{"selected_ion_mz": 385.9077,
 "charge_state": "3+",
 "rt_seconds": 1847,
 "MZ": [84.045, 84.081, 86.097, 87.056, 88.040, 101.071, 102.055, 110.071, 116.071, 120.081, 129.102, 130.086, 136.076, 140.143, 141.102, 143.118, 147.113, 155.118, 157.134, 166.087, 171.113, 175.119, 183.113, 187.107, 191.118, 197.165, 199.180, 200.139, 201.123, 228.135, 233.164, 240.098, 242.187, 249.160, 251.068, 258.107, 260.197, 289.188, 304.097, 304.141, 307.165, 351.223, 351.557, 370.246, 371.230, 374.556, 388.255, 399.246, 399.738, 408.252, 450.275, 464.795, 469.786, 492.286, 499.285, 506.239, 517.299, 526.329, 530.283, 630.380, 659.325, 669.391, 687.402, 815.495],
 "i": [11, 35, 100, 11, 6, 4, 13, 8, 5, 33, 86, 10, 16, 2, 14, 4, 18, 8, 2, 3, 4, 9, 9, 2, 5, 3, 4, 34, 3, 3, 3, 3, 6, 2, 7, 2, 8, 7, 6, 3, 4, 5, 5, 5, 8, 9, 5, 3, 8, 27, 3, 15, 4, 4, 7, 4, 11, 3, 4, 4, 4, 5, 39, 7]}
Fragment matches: y1 +K (147.113) | y2 +L (260.197) | y3 +Q (388.255) | y4 +E (517.299) | y5 +L (630.380) | y6 +G (687.402) | y7 +K (815.495) | y7++ (408.252) | y8++ +L (464.795) | b2 +NI (228.135) | b5 +LKG (526.329) | y1-H2O (129.102) | y1-NH3 (130.086) | y2-H2O (242.187) | y3-H2O (370.246) | y3-NH3 (371.230) | y4-H2O (499.285) | y6-H2O (669.391) | y7-H2O++ (399.246) | y7-NH3++ (399.738) | a1 (87.056) | a2 (200.139) | internal GL-CO (143.118) | internal GL (171.113) | internal EQ-H2O (240.098) | internal EQ (258.107) | imm(E-H2O) (84.045) | imm(K-NH3) (84.081) | imm(L/I) (86.097) | imm(Q) (101.071) | imm(E) (102.055)
Candidate: NILKGLEQLK - confident
Modifications: none
Mass error: -0.9 ppm
Explained intensity: 71%
Backbone bonds with an ion: 8 of 9
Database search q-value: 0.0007
Observed mass: 1154.701 Da
Order not shown by the fragments: N1-I2

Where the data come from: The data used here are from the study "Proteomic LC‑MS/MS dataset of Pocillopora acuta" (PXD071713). Origin (species): Pocillopora acuta. The sample: material: whole larvae (pool of 10); time: planula larva. Enzyme used for proteolysis: trypsin. Run on Q Exactive HF, fragmented with HCD.